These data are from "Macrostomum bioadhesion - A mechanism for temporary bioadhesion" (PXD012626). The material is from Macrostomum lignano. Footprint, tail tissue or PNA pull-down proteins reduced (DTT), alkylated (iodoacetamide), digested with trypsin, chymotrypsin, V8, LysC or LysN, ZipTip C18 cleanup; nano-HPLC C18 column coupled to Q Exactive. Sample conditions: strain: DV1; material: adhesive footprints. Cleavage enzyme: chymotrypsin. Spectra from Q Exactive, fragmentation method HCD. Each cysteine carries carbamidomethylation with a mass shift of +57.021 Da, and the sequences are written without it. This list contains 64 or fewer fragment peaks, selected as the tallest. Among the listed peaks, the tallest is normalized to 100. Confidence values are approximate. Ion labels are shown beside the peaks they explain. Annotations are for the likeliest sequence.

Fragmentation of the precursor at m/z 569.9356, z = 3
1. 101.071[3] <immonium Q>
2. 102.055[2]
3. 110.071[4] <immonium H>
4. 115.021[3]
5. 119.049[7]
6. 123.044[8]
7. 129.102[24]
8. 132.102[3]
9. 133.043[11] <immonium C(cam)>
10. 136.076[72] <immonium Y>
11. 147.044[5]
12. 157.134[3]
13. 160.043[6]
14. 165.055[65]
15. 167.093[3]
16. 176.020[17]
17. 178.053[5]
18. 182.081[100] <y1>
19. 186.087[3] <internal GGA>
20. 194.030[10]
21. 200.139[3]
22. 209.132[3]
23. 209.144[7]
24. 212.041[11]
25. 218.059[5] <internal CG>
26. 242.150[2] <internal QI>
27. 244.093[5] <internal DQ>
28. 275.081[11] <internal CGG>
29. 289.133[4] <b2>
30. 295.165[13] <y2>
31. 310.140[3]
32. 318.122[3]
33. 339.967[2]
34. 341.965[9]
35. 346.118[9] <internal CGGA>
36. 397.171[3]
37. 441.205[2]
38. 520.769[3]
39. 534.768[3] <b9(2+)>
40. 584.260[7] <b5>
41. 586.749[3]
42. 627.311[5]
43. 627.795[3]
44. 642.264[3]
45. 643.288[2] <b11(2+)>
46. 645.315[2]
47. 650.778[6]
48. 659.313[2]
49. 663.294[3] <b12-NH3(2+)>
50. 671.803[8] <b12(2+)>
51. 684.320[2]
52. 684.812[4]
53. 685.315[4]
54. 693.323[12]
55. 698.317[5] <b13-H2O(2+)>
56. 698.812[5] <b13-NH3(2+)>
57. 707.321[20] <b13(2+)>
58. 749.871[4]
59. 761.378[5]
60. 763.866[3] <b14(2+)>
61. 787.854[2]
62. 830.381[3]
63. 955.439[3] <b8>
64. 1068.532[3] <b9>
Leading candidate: KCTGHKDQICGGALY, secure
PTMs: only the fixed ones
Monoisotopic mass: 1706.7869 Da
Precursor error: -1.1 ppm
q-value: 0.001
Residues the ladder does not order: K1-C2, T3-H5, K6-Q8, C10-G11